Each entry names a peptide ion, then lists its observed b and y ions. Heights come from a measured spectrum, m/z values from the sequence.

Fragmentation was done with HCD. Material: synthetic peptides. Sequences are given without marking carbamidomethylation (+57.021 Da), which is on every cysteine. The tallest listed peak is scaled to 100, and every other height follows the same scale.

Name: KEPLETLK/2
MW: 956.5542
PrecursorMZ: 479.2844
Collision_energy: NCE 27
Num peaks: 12
147.113 9 y1
258.145 10 b2
260.197 2 y2
350.716 12 y6(2+)
361.245 7 y3
490.287 4 y4
597.324 2 b5
603.371 2 y5
698.372 2 b6
700.424 100 y6
811.456 10 b7
829.467 17 y7

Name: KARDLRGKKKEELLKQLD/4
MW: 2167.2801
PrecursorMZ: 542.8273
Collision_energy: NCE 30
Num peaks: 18
134.045 13 y1
247.129 10 y2
394.591 3 b10(3+)
437.605 3 b11(3+)
471.267 77 b4
480.620 6 b12(3+)
503.282 2 y4
518.314 9 b13(3+)
527.336 4 b9(2+)
556.009 10 b14(3+)
566.681 100 y14(3+)
591.383 3 b10(2+)
598.707 11 b15(3+)
616.366 3 y5
641.393 15 b16(3+)
679.088 3 b17(3+)
720.426 1 b12(2+)
833.510 3 b14(2+)

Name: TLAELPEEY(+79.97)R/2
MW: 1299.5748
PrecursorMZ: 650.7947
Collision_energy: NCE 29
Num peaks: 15
175.119 2 y1
215.139 24 b2
286.176 12 b3
387.147 11 y5(2+)
415.219 18 b4
418.149 4 y2
443.689 5 y6(2+)
528.303 5 b5
543.729 1 y8(2+)
547.191 2 y3
676.234 2 y4
773.287 100 y5
886.371 21 y6
1015.413 9 y7
1086.450 37 y8

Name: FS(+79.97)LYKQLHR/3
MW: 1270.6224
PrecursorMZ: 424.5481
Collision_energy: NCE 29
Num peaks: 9
175.119 57 y1
312.178 40 y2
341.211 26 y5(2+)
422.743 52 y6(2+)
425.262 70 y3
479.285 14 y7(2+)
553.320 100 y4
681.415 56 y5
844.479 21 y6

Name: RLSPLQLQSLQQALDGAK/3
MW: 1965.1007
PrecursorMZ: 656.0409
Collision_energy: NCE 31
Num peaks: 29
147.113 29 y1
218.150 4 y2
227.642 5 b4(2+)
270.192 6 b2
275.171 20 y3
284.184 6 b5(2+)
348.214 16 b6(2+)
357.224 19 b3
390.198 47 y4
404.756 15 b7(2+)
415.722 5 y8(2+)
454.277 2 b4
468.785 2 b8(2+)
503.282 39 y5
512.301 14 b9(2+)
567.361 49 b5
574.320 27 y6
695.420 100 b6
696.902 3 b12(2+)
702.378 31 y7
808.504 35 b7
830.437 24 y8
910.505 12 b17(2+)
936.562 17 b8
943.521 16 y9
1023.595 17 b9
1030.553 31 y10
1136.679 8 b10
1158.611 7 y11

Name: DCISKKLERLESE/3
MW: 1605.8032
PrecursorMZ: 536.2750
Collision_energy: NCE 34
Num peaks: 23
148.060 55 y1
235.092 32 y2
276.065 91 b2
389.149 6 b3
423.231 4 b7(2+)
438.227 2 y7(2+)
476.181 4 b4
502.275 18 y8(2+)
565.803 6 b9(2+)
566.322 24 y9(2+)
609.838 89 y10(2+)
622.345 4 b10(2+)
633.320 11 y5
666.380 100 y11(2+)
686.866 24 b11(2+)
730.382 19 b12(2+)
732.371 4 b6
746.395 13 y12(2+)
762.363 24 y6
875.447 29 y7
1003.542 18 y8
1131.637 1 y9
1218.669 1 y10

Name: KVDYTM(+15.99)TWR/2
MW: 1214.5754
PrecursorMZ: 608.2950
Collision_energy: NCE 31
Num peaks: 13
175.119 12 y1
228.171 16 b2
343.198 17 b3
361.198 5 y2
462.246 6 y3
506.261 4 b4
609.281 8 y4
710.329 19 y5
855.392 2 b7
873.392 33 y6
988.419 100 y7
1041.471 2 b8
1087.488 46 y8

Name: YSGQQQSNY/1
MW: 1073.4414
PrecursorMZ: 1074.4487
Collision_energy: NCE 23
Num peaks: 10
436.183 15 b4
511.215 44 y4
564.241 57 b5
639.273 50 y5
692.300 100 b6
767.332 11 y6
779.332 70 b7
824.353 37 y7
893.375 70 b8
911.385 16 y8

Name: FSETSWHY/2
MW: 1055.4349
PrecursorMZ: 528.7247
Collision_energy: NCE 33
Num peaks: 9
182.081 55 y1
235.108 30 b2
319.140 100 y2
364.150 2 b3
505.219 17 y3
592.251 22 y4
693.299 41 y5
822.342 38 y6
909.374 60 y7

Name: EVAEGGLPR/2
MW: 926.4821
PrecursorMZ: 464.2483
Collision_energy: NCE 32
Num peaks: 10
175.119 19 y1
229.118 17 b2
272.172 32 y2
300.155 2 b3
385.256 2 y3
442.277 14 y4
499.299 100 y5
628.341 42 y6
699.378 92 y7
798.447 2 y8

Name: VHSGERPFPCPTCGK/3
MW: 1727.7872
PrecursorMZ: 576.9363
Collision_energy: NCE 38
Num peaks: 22
147.113 32 y1
204.134 47 y2
237.135 100 b2
324.167 7 b3
364.165 65 y3
410.178 5 y7(2+)
455.730 5 b8(2+)
465.213 12 y4
504.257 2 b9(2+)
510.231 2 b5
532.239 6 y9(2+)
562.265 54 y5
584.272 5 b10(2+)
610.289 5 y10(2+)
674.810 3 y11(2+)
703.321 20 y12(2+)
722.296 7 y6
746.837 75 y13(2+)
815.367 5 y14(2+)
819.349 29 y7
966.417 4 y8
1063.470 10 y9